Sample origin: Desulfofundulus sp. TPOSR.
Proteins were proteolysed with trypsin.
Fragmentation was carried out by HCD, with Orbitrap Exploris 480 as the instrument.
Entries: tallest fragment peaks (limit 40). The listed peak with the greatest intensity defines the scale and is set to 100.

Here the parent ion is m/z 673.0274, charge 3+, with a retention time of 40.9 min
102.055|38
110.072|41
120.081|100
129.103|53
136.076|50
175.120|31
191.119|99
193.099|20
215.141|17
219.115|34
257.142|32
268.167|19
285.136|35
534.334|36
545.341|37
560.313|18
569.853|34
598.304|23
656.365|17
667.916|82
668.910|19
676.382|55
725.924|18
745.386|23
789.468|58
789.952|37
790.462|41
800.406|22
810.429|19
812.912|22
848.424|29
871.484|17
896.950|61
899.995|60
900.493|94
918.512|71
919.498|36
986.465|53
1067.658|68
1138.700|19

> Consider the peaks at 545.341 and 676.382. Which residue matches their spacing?
The match is methionine (M): gap 131.041, residue mass 131.040.

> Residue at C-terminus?
R, that is, arginine.

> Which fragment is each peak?
102.055 is immonium E, 110.072 is immonium H, 120.081 is immonium F, 175.120 is y_1+, 257.142 is a_2+, 285.136 is b_2+, 545.341 is y_4+, 676.382 is y_5+, 789.468 is y_6+, 800.406 is b_7+, 810.429 is y_14++, 900.493 is y_7-H2O+, 918.512 is y_7+, 986.465 is b_9+

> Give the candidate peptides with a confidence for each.
HFITSVDEGIEIMEKLR (high)

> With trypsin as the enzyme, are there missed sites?
The missed-cleavage count is 1, with no cut after K15.

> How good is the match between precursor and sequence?
Theory gives m/z 673.0189; the error is then +12.6 ppm.